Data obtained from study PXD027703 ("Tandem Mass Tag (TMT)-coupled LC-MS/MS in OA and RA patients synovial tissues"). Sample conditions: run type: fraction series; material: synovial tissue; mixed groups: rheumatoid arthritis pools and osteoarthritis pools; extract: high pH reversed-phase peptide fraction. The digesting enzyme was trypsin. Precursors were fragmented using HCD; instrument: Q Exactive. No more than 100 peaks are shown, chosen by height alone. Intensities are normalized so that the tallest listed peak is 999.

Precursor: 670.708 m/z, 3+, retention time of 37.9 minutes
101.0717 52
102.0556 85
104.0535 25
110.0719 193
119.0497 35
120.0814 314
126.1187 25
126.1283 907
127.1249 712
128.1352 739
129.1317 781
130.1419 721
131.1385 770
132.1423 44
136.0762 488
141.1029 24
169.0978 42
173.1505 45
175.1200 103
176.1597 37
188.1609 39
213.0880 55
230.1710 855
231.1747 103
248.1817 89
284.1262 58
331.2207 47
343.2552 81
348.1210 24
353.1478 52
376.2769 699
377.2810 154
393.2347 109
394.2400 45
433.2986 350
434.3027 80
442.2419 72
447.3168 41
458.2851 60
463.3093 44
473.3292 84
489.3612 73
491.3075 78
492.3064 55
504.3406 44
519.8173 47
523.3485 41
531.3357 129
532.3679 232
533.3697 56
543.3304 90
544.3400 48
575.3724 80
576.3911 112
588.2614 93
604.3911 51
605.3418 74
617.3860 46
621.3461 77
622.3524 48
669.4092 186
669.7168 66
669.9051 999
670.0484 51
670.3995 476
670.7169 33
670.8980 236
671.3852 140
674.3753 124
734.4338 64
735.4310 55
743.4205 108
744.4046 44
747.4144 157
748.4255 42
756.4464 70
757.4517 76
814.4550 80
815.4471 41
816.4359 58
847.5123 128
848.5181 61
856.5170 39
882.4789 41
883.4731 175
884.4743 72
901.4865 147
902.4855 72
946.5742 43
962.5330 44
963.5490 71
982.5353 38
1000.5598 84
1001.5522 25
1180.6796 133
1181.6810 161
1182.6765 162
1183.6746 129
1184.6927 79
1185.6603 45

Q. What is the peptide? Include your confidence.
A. (tmt)-TVTPDASVYSDIVGK(tmt)
Assignment confidence: 90%

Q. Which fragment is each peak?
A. 126.13 -> tag reporter, 230.17 -> intact tag, 129.13 -> tag reporter, 131.14 -> tag reporter, 128.14 -> tag reporter, 130.14 -> tag reporter, 127.12 -> tag reporter, 376.28 -> y1, 136.08 -> immonium Y, 433.30 -> y2, 532.37 -> y3, 883.47 -> b7-18, 377.28 -> y1 13C, 901.49 -> b7, 531.34 -> b3, 847.51 -> y6, 743.42 -> b5, 231.17 -> intact tag 13C, 1000.56 -> b8, 434.30 -> y2 13C, 814.46 -> b6, 902.49 -> b7 13C, 884.47 -> b7-18 13C, 848.52 -> y6 13C, 284.13 -> internal PDA, 533.37 -> y3 13C, 331.22 -> b1, 132.14 -> tag reporter 13C, 670.72 -> precursor^3, 126.12 -> tag reporter

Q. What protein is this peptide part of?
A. TBC1 domain family member 24 (TBC1D24, Q9ULP9), residues 66 to 80.

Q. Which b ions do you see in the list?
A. b1, b3, b5, b6, b7 and b8.

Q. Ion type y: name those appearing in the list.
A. y1, y2, y3 and y6.